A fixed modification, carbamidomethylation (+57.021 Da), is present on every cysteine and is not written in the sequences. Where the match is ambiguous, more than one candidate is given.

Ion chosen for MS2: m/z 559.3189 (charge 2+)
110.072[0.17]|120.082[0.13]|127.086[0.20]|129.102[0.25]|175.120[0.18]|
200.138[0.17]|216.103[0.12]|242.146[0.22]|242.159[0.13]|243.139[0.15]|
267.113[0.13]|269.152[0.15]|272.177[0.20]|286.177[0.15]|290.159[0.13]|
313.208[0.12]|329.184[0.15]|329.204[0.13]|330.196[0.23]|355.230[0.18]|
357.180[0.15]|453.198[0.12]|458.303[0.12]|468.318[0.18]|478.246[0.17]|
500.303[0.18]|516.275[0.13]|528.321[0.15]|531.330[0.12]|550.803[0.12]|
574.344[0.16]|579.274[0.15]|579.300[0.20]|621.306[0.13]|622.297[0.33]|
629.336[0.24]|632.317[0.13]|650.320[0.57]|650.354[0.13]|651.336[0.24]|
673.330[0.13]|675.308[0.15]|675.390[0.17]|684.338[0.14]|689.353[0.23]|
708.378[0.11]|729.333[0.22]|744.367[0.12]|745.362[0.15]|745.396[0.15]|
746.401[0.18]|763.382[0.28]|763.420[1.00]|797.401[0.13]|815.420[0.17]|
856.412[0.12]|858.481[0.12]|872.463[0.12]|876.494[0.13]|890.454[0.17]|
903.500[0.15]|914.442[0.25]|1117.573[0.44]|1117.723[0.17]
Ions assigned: y1 +R = 175.120 | y4 +MAT = 478.246 | y5 +T = 579.300 | y6 +A = 650.320 | y7 +L = 763.420 | y8 +I = 876.494 | b3 +AGL = 242.146 | b4 +I = 355.230 | b5 +L = 468.318 | y6-H2O = 632.317 | y7-H2O = 745.396 | y7-NH3 = 746.401 | y8-H2O = 858.481 | p-NH3²⁺ = 550.803 | internal LAT = 286.177
Best match: AGLILATMATR
Confidence: high
Mods: none; Elemental formula: C48H88N14O14S; Calculated mass: 1116.6325 Da; Precursor error: -8.3 ppm; Backbone bonds with an ion: 6 of 10; From protein: Peptidase_M16_C domain-containing protein (TASK_LOCUS7420, A0A0R3WA72); Residues: 156-166; Stretches of unproven order: A1-L3, M8-T10

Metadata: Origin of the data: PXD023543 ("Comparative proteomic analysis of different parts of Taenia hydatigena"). Sample source (organism): Taenia hydatigena. Enzyme used for proteolysis: trypsin. Run on TripleTOF 5600.